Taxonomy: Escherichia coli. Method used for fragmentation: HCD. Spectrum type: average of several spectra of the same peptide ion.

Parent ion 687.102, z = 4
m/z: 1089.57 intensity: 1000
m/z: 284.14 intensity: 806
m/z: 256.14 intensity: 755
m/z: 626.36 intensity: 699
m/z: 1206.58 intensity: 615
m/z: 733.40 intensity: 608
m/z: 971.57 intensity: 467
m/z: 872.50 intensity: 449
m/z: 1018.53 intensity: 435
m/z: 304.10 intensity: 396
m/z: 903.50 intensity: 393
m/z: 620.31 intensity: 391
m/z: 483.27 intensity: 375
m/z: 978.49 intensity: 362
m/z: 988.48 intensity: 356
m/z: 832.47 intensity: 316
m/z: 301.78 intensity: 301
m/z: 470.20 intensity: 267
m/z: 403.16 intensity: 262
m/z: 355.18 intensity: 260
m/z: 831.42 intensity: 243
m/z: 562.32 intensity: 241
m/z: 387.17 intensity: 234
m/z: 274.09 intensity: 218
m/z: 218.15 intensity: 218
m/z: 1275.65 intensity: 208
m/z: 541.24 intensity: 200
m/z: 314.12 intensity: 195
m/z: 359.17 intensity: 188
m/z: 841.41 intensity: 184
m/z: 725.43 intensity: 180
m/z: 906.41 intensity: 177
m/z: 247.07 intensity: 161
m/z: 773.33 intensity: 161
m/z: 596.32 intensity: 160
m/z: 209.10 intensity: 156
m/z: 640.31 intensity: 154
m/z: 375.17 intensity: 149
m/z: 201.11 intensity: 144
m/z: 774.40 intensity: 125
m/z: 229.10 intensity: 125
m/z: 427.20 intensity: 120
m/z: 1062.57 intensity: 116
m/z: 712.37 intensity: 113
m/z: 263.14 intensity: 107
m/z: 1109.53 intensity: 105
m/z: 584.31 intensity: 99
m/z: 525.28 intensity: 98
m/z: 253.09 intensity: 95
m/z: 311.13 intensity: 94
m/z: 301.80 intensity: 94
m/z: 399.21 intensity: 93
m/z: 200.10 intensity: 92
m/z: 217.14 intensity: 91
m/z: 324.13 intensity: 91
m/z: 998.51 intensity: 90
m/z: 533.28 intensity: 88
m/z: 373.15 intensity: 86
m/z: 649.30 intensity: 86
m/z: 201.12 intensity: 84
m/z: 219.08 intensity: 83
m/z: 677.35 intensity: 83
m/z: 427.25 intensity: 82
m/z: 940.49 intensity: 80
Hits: {"QAMLVAHDGPVLGLHPMFGPDSGSLAK": "strong"}
PTMs: none | Matched intensity: 20% | Cleavages seen: 10 of 26 | Taxon: Escherichia coli | Residues whose order the peaks leave open: Q1-A2, M3-D8, G9-H15, S22-L25, A26-K27
Identified fragments: b2 200.10 | y2-NH3 201.12 | y2 218.15 | b3-NH3 314.12 | AHD internal 324.13 | b4-NH3 427.20 | b5-H2O 525.28 | y6 562.32 | b6-H2O 596.32 | y7 677.35 | y8 774.40 | y9 831.42 | b9-NH3 906.41 | y19(2+) 940.49 | y10 978.49 | y11 1109.53 | y12 1206.58